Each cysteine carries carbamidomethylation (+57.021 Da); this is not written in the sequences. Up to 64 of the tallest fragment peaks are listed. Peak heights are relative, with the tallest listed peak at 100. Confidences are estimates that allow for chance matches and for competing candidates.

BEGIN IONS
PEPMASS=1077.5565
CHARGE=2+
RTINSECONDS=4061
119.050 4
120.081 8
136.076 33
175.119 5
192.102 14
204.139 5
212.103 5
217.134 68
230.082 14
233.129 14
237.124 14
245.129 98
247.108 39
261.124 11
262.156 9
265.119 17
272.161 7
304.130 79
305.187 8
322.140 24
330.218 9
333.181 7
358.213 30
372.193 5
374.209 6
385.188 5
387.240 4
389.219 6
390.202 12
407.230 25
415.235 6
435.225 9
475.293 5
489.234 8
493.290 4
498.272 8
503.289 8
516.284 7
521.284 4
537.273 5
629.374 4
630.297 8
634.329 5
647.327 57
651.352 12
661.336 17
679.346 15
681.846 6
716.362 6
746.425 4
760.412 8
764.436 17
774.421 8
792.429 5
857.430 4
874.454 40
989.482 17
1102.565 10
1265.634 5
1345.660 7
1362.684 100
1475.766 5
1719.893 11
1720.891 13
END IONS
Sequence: YTGLPFIPYLDNLPNFNR
Estimated confidence: 99%
Chemical formula: C103H148N24O27
Protein: Eukaryotic peptide chain release factor GTP-binding subunit ERF3B (GSPT2, Q8IYD1)
Protein's organism: Homo sapiens
Peak identities: 120.081 (imm. F) | 136.076 (imm. Y) | 175.119 (y1) | 212.103 (int PN) | 217.134 (int PF-CO) | 233.129 (int PY-CO) | 237.124 (a2) | 245.129 (int PF) | 247.108 (b2-H2O) | 261.124 (int PY) | 265.119 (b2) | 272.161 (int TGL) | 304.130 (b3-H2O) | 322.140 (b3) | 358.213 (int LPF) | 374.209 (int IPY) | 407.230 (a4) | 415.235 (int GLPF) | 435.225 (b4) | 489.234 (int PYLD) | 630.297 (y5-NH3) | 647.327 (y5) | 651.352 (a6) | 661.336 (b6-H2O) | 679.346 (b6) | 681.846 (y11++) | 716.362 (int PYLDNL) | 760.412 (y6) | 764.436 (a7) | 774.421 (b7-H2O) | 792.429 (b7) | 857.430 (y7-NH3) | 874.454 (y7) | 989.482 (y8) | 1102.565 (y9) | 1265.634 (y10) | 1345.660 (y11-NH3) | 1362.684 (y11) | 1475.766 (y12) | 1719.893 (y14) | 1720.891 (y14 13C)

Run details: Sample organism: Homo sapiens. Tandem mass spectra were obtained by HCD.